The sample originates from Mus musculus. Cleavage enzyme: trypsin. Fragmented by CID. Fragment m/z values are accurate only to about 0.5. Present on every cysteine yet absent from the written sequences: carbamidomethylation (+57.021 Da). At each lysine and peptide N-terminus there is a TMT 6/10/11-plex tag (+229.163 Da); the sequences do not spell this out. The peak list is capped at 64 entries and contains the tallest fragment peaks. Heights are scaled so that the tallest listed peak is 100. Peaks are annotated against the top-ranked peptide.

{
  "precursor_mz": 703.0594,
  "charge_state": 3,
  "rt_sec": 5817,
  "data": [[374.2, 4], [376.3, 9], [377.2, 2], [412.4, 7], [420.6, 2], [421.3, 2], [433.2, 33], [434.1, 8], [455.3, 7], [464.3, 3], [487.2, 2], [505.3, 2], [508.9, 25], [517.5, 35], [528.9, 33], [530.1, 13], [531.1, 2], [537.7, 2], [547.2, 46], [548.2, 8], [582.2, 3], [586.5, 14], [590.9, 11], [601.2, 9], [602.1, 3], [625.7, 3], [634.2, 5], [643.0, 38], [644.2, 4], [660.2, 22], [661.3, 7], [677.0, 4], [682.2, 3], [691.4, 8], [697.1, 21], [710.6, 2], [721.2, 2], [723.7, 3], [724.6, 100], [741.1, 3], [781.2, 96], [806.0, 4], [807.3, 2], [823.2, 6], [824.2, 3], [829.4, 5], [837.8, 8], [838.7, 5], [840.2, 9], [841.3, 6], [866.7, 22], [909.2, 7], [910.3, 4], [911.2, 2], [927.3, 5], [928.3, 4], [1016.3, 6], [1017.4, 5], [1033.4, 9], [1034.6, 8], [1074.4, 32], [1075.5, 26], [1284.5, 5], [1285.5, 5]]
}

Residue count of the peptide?
Peptide length = 14 residues.

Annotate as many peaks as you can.
376.3 = y1; 433.2 = y2; 547.2 = y3; 660.2 = y4; 1033.4 = y7; 517.5 = y7++; 590.9 = y8++; 741.1 = b4; 840.2 = b5; 927.3 = b6; 1074.4 = b7; 537.7 = b7++; 586.5 = b8++; 1284.5 = b9; 643.0 = b9++; 724.6 = b10++; 781.2 = b11++; 837.8 = b12++; 866.7 = b13++; 530.1 = y3-NH3; 508.9 = y7-NH3++; 909.2 = b6-H2O; 528.9 = b7-H2O++; 697.1 = precursor-H2O+++; 377.2 = y1 13C; 434.1 = y2 13C; 531.1 = y3-NH3 13C; 548.2 = y3 13C; 661.3 = y4 13C; 1075.5 = b7 13C; 1285.5 = b9 13C

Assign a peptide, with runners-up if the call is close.
YSNFVSFPLYLNGK [very strong]

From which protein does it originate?
Heat shock protein 75 kDa, mitochondrial (Trap1, Q9CQN1), residues 279 to 292.

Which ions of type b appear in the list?
b4, b5, b6, b7, b8, b9, b10, b11, b12 and b13.

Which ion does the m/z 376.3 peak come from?
Assignment for m/z 376.3: y1, i.e. the last residue (K), charge 1+.